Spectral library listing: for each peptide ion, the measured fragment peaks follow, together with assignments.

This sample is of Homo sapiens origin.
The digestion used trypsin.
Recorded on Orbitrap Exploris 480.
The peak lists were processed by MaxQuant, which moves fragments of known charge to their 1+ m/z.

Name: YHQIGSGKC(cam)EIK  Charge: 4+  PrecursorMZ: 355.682
169.098:11,175.120:17,186.125:39,197.131:7,199.181:8
214.120:9,214.156:17,226.156:8,240.136:6,240.617:7
244.167:22,248.654:8,249.130:41,260.198:21 "y2",268.979:8
285.010:100,290.082:7,301.131:43 "b2",316.179:8,334.190:13
373.081:17,383.218:12,393.226:7,429.189:48 "b3",446.219:8
459.256:6,470.263:34,480.301:11,492.223:10,496.305:35
512.285:15,514.279:74,519.292:6,549.272:16 "y4",550.285:10
595.369:6,601.252:8,605.350:11,605.359:7,616.346:10
619.252:10,677.367:11 "y5",684.332:8,695.415:8,732.332:8
734.391:41 "y6",793.468:12,821.423:50 "y7",849.494:18,860.433:29 "y8-H2O"
878.444:68 "y8",1050.644:24,1150.579:10,1203.612:11,1221.606:10
1245.650:7,1256.654:12 "y11",1263.664:10,1304.743:31,1383.674:13
1389.776:8,1420.806:67,1462.804:7,1491.793:26
Probability: 0.99

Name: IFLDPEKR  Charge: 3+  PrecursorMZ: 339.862
110.072:2,115.022:11,120.081:43 "immonium F",123.092:10,129.103:13
130.087:1,136.077:4,143.017:3,144.049:2,146.945:3
147.114:2,160.044:14,161.072:4,175.120:10 "y1",176.021:1
183.114:2,191.082:2,192.016:2,192.078:2,192.113:2
199.109:1 "int(PE-CO)",199.182:7,201.125:6 "int(LD-CO)",227.102:1 "int(PE)",227.176:3
229.119:6 "int(LD)",230.948:2,233.166:36 "a2",235.109:9,242.187:4
248.085:1,261.161:12 "b2",276.168:1,288.204:4,303.215:11 "y2"
376.191:9 "int(FLD)",384.731:1,394.736:1,399.234:2,401.288:1
409.222:10,416.263:11,432.259:5 "y3",451.228:3,451.783:1
461.286:1,462.285:2,512.288:2 "y4-NH3",515.333:2,522.304:7
523.322:3,529.312:100 "y4",560.361:1,561.359:5,564.319:2
626.323:2 "y5-H2O",644.339:41 "y5",675.382:2,676.384:6,757.425:18 "y6"
789.471:5,904.493:31 "y7",913.427:2,935.430:1
Probability: 0.99

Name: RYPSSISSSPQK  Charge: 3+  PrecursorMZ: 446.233
143.118:4,147.077:4 "int(SS-CO)",147.114:16 "y1",173.130:6 "int(SI-CO)",175.073:4 "int(SS)"
175.120:8,197.129:3,201.124:5 "int(SI)",215.140:4,221.128:3 "y4-H2O(2+)"
226.120:12 "int(PQ)",258.145:4 "y2-NH3",260.198:5,286.652:5,320.176:14 "b2"
320.683:6,337.193:3,345.690:5,359.029:3,360.030:10
372.227:34 "y3",376.194:3,441.249:3 "y4-H2O",459.261:17 "y4",462.297:8
482.279:5,486.249:12 "b4-H2O",488.248:6,500.236:7,504.258:10 "b4"
545.285:3,546.291:28 "y5",553.313:6,555.271:4,557.307:4
563.294:19 "a5",573.279:42 "b5-H2O",573.285:4,575.302:5,591.291:89 "b5"
597.302:6,615.312:10 "y6-H2O",625.313:7,633.324:100 "y6",643.320:3
656.378:4,664.338:5,676.384:12 "a6",686.345:4,704.375:23 "b6"
706.348:3,725.374:5,746.408:7 "y7",773.406:4 "b7-H2O",791.410:9 "b7"
874.408:6,891.544:53,989.599:4,1121.557:13,1161.551:3
1264.650:3,1281.666:10,1318.670:3,1334.674:9
Probability: 0.99